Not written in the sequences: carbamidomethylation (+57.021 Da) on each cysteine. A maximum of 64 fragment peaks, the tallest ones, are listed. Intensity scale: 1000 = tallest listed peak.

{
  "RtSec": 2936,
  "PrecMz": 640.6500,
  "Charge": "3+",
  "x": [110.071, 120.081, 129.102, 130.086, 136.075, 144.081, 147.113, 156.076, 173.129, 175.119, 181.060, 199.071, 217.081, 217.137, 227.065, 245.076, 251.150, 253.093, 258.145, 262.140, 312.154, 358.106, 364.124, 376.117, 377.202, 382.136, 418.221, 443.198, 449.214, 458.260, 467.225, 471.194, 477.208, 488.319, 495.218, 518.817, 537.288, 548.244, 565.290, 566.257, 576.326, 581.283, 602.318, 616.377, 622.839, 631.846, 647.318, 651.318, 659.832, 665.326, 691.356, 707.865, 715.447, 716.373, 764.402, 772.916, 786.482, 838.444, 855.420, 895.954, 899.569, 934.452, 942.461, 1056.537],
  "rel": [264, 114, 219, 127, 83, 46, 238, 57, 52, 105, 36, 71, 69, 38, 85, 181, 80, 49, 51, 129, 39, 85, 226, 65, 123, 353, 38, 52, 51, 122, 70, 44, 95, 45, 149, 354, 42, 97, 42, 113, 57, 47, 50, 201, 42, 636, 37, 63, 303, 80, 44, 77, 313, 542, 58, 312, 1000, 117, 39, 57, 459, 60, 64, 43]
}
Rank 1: EDMIIDRINENSITEK, weak or EDMLIDRINENSITEK, weak
I/L variants: identical fragment masses.
Identified fragments for the first candidate: y12^2+ at 716.373; y13^2+ at 772.916; y11^2+ at 659.832; y1 at 147.113; y1-18 at 129.102; b2 at 245.076; y1-17 at 130.086; y3 at 377.202; y14^2+ at 838.444; b3-18 at 358.106; b2-18 at 227.065; y12-17^2+ at 707.865; a2 at 217.081; b3 at 376.117; y11-17^2+ at 651.318; y8 at 934.452; y13-17^2+ at 764.402; y15^2+ at 895.954; y2-18 at 258.145; y10^2+ at 602.318; y6 at 691.356; b4-18 at 471.194

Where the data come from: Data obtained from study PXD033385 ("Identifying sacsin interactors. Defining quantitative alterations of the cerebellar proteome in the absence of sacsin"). The study covers Homo sapiens and Mus musculus. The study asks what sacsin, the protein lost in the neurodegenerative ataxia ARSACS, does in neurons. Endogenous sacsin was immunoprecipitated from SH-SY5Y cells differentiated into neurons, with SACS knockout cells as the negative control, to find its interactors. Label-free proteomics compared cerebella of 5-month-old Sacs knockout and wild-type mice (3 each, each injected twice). Sample details: strain: C57BL/6; material: cerebellum; genotype: wild type; extract: whole tissue lysate (8 M urea); method: Orbitrap Exploris 480. Digest: trypsin. Dissociation method: HCD.